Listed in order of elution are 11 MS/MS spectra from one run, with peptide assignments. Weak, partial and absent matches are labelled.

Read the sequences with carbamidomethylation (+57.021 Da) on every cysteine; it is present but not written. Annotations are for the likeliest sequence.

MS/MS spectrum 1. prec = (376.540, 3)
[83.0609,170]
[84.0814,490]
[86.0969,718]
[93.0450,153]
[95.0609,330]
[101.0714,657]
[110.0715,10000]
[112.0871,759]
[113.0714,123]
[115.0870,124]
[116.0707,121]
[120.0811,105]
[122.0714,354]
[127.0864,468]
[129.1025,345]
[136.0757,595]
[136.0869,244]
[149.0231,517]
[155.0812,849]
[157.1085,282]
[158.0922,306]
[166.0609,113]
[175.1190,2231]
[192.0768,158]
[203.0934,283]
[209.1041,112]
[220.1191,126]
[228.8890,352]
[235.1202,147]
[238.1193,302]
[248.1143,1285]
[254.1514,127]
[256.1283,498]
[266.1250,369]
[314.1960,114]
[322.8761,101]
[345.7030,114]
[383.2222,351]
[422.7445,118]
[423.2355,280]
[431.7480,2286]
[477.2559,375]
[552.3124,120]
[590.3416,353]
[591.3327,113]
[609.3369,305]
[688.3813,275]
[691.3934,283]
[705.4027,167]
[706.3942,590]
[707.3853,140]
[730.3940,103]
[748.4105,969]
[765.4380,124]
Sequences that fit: none found
Neutral mass: 1126.598 Da

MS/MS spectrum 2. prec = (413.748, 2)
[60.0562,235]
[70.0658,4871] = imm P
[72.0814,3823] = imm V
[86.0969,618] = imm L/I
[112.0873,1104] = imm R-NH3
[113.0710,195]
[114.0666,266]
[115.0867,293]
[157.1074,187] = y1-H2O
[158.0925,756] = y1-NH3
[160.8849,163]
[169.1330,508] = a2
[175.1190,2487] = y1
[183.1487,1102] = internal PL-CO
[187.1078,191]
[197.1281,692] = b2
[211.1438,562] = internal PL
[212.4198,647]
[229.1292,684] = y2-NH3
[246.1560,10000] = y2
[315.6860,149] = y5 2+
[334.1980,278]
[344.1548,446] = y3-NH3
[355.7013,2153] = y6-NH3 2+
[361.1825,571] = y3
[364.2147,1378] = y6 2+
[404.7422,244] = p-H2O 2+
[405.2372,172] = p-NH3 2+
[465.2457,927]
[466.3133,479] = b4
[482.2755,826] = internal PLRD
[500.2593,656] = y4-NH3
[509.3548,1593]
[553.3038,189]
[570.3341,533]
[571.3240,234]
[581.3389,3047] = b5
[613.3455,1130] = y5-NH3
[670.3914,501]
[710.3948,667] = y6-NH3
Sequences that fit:
#1 VPLRDAR, probability 0.80
#2 none of these, probability 0.20
Neutral mass: 825.481 Da

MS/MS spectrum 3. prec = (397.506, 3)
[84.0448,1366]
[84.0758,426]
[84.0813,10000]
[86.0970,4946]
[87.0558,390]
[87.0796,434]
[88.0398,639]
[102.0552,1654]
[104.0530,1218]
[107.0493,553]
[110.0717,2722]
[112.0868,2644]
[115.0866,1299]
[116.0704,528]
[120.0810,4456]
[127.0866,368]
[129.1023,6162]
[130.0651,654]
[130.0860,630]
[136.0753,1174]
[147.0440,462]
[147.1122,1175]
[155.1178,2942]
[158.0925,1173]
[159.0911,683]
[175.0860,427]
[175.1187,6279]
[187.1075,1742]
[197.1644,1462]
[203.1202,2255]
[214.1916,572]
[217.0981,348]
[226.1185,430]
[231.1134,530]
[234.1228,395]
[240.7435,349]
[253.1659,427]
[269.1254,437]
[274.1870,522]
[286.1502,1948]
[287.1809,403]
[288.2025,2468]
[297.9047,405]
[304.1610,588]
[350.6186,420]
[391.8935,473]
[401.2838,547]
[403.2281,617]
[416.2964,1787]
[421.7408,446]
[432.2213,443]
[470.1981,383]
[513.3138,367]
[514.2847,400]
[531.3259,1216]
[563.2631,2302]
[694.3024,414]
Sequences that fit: no peptide assigned
Neutral mass: 1189.496 Da

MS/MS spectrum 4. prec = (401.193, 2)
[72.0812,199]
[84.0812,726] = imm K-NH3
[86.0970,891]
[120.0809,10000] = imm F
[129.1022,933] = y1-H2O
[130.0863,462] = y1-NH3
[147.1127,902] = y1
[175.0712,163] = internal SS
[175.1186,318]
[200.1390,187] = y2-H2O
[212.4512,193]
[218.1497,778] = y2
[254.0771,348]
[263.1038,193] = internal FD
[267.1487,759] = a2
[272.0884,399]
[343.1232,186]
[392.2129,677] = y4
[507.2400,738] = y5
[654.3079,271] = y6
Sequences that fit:
#1 FFDSSAK, probability 0.95
Cleavages seen: 5 of 6
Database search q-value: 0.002
Neutral mass: 800.371 Da
Residues whose order the peaks leave open: none

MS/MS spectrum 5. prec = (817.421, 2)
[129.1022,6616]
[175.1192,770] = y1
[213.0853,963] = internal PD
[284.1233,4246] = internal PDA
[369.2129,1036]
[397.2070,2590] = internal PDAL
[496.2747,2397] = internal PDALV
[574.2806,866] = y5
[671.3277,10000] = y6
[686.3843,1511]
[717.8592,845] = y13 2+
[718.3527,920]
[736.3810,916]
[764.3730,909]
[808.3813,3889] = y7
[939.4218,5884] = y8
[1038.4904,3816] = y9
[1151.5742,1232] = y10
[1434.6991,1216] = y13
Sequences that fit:
#1 AKPDALVMHPGPMNR, probability 0.98
Cleavages seen: 8 of 14
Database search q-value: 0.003
Neutral mass: 1632.827 Da
Residues whose order the peaks leave open: A1-K2, P3-A5, G11-N14

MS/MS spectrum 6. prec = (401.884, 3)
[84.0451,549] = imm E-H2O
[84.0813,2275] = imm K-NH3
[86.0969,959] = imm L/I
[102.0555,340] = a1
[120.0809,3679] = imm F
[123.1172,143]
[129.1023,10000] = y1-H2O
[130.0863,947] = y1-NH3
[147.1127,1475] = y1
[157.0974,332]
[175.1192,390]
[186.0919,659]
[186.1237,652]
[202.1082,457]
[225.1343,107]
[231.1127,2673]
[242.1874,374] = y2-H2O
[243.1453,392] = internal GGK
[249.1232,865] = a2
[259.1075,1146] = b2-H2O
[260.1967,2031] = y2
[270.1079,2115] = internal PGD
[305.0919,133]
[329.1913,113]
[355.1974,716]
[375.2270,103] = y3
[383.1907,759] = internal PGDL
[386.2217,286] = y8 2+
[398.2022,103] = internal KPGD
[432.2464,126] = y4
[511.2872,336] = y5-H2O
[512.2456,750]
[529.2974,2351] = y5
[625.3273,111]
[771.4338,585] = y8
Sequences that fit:
#1 EFGVGGKPGDLK, probability 0.98
Cleavages seen: 6 of 11
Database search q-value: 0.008
Neutral mass: 1202.630 Da
Residues whose order the peaks leave open: E1-V4, G5-K7

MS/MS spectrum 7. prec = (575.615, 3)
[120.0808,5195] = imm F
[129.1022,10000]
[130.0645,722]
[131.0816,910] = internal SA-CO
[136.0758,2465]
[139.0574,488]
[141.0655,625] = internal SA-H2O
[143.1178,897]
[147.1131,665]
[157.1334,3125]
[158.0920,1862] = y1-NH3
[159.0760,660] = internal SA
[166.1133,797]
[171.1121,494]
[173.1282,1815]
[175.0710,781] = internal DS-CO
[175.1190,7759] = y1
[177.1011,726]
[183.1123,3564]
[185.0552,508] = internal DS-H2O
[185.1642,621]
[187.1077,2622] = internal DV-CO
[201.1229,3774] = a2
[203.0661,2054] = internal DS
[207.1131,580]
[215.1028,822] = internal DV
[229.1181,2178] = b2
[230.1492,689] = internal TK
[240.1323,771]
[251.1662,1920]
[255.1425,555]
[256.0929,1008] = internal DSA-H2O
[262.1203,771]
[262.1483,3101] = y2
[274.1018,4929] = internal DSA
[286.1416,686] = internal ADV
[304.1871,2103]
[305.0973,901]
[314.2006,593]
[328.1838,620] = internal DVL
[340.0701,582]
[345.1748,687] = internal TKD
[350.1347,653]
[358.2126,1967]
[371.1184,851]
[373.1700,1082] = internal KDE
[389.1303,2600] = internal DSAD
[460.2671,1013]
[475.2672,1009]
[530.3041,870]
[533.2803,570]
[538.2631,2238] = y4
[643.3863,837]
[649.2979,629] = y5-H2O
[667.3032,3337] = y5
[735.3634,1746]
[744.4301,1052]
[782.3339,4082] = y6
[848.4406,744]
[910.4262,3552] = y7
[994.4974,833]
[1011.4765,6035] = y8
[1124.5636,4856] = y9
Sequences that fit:
#1 LDSADVLTKDEFESR, probability 0.99
Cleavages seen: 9 of 14
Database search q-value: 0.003
Neutral mass: 1723.823 Da
Residues whose order the peaks leave open: L1-D2, S3-V6, F12-E13

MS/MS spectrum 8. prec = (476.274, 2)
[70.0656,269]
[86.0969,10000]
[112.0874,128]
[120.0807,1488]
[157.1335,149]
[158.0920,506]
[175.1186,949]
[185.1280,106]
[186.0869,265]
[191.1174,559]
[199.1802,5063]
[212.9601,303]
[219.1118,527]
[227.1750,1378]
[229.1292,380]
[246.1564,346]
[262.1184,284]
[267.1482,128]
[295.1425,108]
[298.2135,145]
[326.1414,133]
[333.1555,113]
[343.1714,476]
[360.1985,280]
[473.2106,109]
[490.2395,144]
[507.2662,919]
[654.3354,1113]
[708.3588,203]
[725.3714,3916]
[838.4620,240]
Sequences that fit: unidentified
Neutral mass: 950.533 Da

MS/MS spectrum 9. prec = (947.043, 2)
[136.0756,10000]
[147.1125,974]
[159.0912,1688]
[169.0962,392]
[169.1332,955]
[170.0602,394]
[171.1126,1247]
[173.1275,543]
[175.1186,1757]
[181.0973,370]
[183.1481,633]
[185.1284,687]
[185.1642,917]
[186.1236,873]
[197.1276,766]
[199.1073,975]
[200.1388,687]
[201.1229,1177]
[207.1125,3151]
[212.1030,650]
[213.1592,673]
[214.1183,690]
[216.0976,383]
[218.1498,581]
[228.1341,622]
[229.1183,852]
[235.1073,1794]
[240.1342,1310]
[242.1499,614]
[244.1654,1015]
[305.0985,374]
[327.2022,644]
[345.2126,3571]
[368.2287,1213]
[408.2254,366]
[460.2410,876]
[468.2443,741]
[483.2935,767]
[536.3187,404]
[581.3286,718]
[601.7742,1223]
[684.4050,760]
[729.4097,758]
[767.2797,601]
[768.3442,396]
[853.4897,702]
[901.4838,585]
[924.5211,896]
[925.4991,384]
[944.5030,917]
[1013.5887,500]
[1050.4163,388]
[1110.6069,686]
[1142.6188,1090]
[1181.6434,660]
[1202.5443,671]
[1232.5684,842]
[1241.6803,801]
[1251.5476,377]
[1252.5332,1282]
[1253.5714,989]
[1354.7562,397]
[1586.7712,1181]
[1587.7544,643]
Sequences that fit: not identified
Neutral mass: 1892.071 Da

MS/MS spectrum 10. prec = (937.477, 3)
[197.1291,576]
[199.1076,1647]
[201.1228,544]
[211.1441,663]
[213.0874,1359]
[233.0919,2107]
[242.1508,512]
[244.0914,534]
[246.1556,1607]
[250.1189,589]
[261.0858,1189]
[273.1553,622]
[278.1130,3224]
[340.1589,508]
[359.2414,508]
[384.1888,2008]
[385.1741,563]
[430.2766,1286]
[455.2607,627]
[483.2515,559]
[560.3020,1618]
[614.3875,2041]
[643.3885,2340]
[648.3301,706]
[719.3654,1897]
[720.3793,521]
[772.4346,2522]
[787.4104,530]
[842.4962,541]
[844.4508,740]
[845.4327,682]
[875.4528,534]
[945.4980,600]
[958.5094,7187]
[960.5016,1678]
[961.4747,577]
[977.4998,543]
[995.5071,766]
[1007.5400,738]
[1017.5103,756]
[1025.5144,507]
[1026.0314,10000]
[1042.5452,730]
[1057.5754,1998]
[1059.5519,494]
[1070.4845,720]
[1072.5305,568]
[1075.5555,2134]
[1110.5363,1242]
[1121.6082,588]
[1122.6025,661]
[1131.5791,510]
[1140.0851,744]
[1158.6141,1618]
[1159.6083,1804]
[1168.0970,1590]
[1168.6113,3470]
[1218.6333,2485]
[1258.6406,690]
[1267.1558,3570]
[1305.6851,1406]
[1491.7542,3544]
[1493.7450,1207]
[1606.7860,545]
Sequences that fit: no reliable match
Neutral mass: 2809.409 Da

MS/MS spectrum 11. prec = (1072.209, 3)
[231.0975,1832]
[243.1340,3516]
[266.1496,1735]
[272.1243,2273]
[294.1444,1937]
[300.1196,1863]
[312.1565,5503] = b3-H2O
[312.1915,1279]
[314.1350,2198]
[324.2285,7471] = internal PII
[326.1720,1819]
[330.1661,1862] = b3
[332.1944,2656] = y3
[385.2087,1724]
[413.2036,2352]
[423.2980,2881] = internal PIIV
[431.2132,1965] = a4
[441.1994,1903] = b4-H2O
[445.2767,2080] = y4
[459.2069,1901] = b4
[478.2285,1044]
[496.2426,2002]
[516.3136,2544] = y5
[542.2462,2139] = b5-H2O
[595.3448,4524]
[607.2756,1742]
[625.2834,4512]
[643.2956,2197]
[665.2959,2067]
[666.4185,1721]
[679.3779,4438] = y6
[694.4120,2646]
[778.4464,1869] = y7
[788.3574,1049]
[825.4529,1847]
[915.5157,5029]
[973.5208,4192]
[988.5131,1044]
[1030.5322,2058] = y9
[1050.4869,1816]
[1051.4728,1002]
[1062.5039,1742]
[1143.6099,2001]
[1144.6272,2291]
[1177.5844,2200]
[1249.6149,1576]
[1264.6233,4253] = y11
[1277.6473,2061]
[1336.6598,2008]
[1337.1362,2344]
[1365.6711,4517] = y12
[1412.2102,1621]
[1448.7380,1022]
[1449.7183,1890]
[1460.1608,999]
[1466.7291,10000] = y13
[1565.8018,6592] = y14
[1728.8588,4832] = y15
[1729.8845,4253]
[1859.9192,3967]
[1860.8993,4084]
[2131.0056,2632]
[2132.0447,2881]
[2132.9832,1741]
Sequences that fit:
#1 ESLETSPIIVGNVM[Oxidation]YVTTSFDHVYALNAK, probability 0.98
Cleavages seen: 13 of 28
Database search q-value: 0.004
Neutral mass: 3213.605 Da
Residues whose order the peaks leave open: E1-L3, T5-M14, S19-F20, D21-H22, N27-K29

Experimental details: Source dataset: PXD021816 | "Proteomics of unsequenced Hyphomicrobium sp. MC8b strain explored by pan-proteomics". Sample from Hyphomicrobium sp. MC8b. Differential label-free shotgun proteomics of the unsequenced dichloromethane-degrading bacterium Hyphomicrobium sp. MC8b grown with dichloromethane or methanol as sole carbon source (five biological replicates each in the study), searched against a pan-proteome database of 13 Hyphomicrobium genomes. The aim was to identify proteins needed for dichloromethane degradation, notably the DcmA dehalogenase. Conditions of this sample: strain: MC8b; material: cells; medium: mineral minimal medium; time: exponential phase; genome: PRJEB40967. The proteins underwent trypsin digestion. The instrument was Q Exactive HF.